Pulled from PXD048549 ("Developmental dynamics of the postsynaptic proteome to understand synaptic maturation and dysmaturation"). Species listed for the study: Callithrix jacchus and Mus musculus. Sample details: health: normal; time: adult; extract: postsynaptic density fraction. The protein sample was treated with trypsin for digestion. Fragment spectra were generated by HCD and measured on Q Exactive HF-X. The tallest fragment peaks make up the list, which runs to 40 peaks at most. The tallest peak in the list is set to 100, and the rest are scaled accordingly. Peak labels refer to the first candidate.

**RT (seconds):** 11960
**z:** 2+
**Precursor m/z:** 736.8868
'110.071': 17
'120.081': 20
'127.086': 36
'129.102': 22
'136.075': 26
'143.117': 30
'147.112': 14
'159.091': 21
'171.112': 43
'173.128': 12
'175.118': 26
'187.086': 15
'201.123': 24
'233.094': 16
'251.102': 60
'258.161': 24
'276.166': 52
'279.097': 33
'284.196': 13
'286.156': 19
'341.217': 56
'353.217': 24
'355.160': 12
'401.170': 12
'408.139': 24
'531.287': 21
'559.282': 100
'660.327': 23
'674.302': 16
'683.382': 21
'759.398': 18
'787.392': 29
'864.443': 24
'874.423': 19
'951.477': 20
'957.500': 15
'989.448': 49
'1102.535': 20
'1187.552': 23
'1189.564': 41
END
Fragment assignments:
175.118 → y1
531.287 → y5
660.327 → y6
759.398 → y7
874.423 → y8
989.448 → y9
1102.535 → y10
1189.564 → y11
171.112 → b2
284.196 → b3
353.217 → b4-H2O
143.117 → a2
Best match: AVISIDDVEGAEVR [99%]
PTMs: none | Formula: C62H105N17O24 | Precursor error: +4.9 ppm | Matched intensity: 30% | Bonds covered: 9 of 13 | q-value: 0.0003 | Precursor neutral mass: 1471.759 Da